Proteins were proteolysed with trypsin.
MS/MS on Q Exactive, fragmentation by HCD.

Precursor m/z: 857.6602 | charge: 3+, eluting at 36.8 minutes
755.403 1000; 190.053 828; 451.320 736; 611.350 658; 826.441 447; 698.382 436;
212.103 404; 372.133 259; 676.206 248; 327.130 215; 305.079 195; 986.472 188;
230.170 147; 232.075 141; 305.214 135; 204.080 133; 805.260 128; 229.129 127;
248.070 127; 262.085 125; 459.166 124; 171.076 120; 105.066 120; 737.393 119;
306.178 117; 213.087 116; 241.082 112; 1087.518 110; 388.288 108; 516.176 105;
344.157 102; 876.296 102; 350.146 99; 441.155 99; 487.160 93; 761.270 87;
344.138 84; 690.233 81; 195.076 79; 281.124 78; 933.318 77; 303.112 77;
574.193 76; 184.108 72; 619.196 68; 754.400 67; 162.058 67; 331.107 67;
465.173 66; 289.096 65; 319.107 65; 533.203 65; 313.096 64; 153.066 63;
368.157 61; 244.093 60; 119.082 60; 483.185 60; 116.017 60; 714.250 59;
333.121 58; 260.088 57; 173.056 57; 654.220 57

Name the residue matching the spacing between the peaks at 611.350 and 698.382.
The difference is 87.032, which corresponds to serine (S), residue mass 87.032.

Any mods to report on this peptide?
Yes, the peptide is modified: acetylation on the N-terminus, oxidation on M1, carbamidomethylation on C5, carbamidomethylation on C7, carbamidomethylation on C13, carbamidomethylation on C15, carbamidomethylation on C19 and a TMTpro tag on K20.

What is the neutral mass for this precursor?
M = (m/z − 1.00728) × 3 = 2569.959 Da.

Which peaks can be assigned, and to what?
451.320 = y1 +K(+304.21); 611.350 = y2 +C(+57.02); 306.178 = y2²⁺; 698.382 = y3 +S; 755.403 = y4 +G; 826.441 = y5 +A; 986.472 = y6 +C(+57.02); 1087.518 = y7 +T; 190.053 = b1 +(+42.01)-M(+15.99); 305.079 = b2 +D; 516.176 = b4 +PN; 676.206 = b5 +C(+57.02); 737.393 = y4-H2O; 241.082 = b2-CH4SO; 162.058 = a1; 173.056 = int(GD); 184.108 = int(PN-CO); 204.080 = int(C(+57.02)A-CO); 212.103 = int(PN); 213.087 = int(DP); 232.075 = int(C(+57.02)A); 244.093 = int(AGD); 248.070 = int(C(+57.02)S); 260.088 = int(GDS); 262.085 = int(C(+57.02)T); 289.096 = int(C(+57.02)AG); 303.112 = int(C(+57.02)AA); 319.107 = int(SC(+57.02)A); 327.130 = int(DPN); 333.121 = int(TC(+57.02)A); 372.133 = int(PNC(+57.02)); 459.166 = int(PNC(+57.02)S); 487.160 = int(DPNC(+57.02)); 619.196 = int(PNC(+57.02)SC(+57.02)); 690.233 = int(PNC(+57.02)SC(+57.02)A); 305.214 = whole tag

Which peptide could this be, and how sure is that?
(+42.01)-M(+15.99)DPNC(+57.02)SC(+57.02)AAGDSC(+57.02)TC(+57.02)AGSC(+57.02)K(+304.21)
Match confidence: high

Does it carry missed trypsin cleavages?
There are none.

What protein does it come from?
Metallothionein-2 (MT2A, P02795), residues 1 to 20.

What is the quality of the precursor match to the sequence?
Computed m/z 857.6604, giving -0.3 ppm error.